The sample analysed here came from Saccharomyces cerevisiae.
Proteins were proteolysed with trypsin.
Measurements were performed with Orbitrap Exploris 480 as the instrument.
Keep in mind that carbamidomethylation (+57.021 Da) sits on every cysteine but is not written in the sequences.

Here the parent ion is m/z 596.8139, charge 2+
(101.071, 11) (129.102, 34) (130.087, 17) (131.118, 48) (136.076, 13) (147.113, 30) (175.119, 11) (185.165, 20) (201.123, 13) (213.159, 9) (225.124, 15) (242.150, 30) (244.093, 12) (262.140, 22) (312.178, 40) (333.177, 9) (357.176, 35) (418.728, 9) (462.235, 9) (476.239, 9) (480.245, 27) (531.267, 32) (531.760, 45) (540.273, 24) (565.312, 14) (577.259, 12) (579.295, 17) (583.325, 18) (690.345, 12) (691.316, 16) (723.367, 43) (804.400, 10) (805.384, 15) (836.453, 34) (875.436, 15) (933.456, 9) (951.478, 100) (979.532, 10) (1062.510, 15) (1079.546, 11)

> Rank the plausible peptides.
1. LQDIKDFADK [99%]

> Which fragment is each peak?
immonium Q 101.07; y1-H2O 129.10; y1-NH3 130.09; y1 147.11; b2-NH3 225.12; b2 242.15; QD internal 244.09; y2 262.14; y3 333.18; b3 357.18; y7++ 418.73; y4-H2O 462.24; y8++ 476.24; y4 480.25; y9-H2O++ 531.27; y9-NH3++ 531.76; y9++ 540.27; y5-H2O 577.26; y6 723.37; y7 836.45; y8 951.48; y9-NH3 1062.51; y9 1079.55

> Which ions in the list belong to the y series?
y1, y2, y3, y4, y6, y7, y8 and y9.

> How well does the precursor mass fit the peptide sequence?
The calculated m/z comes out at 596.8141, for an error of -0.3 ppm.